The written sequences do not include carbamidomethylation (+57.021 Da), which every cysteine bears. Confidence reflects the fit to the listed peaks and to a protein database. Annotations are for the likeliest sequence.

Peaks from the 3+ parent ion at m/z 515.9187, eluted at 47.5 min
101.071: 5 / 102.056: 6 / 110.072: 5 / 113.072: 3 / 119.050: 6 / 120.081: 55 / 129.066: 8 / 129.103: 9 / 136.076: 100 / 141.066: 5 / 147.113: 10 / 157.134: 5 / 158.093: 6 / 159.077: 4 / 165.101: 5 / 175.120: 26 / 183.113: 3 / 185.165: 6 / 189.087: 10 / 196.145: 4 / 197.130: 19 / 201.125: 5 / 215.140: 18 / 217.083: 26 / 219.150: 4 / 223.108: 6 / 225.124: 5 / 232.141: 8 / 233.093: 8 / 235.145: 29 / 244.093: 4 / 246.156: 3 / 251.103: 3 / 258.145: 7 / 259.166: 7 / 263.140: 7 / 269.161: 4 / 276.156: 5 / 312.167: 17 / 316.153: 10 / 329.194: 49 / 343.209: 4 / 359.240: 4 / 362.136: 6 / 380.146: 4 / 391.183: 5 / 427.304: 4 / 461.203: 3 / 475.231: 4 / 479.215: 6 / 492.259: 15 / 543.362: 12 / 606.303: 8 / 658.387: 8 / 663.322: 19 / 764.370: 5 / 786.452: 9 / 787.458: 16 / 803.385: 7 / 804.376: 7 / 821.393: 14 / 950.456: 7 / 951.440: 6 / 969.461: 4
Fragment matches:
175.120 → y1 +R
232.141 → y2 +G
329.194 → y3 +P
165.101 → y3++
492.259 → y4 +Y
606.303 → y5 +N
663.322 → y6 +G
764.370 → y7 +T
821.393 → y8 +G
263.140 → b2 +VY
479.215 → b4 +SE
158.093 → y1-NH3
312.167 → y3-NH3
475.231 → y4-NH3
803.385 → y8-H2O
950.456 → y9-H2O
951.440 → y9-NH3
461.203 → b4-H2O
235.145 → a2
141.066 → internal GT-H2O
159.077 → internal GT
189.087 → internal SE-CO
217.083 → internal SE
223.108 → internal YS-CO
233.093 → internal YS-H2O
251.103 → internal YS
316.153 → internal SEV
362.136 → internal YSE-H2O
380.146 → internal YSE
102.056 → imm E
120.081 → imm F
136.076 → imm Y
Proposed sequence: VYSEVFGTGNYPGR
Estimated confidence: 0.99
Theoretical neutral mass: 1544.7260 Da
Intensity explained: 69%
From protein: Uncharacterized protein (HMPREF9195_02206, A0AA87NK78)
Residues: 91-104
Observed mass: 1544.734 Da
Residues the ladder does not order: V1-Y2, S3-E4, V5-F6
Likely co-fragmented peptide: EIGADALLAR, 2+, precursor 514.79. Ions: y2 246.156, y3 359.240, y5 543.362, y6 658.387, y8 786.452

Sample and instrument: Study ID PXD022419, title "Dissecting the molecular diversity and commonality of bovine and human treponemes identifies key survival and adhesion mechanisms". Experimental condition: organism: Treponema sp. T19; material: cell pellet. Cleavage enzyme: trypsin. Instrument | Q Exactive.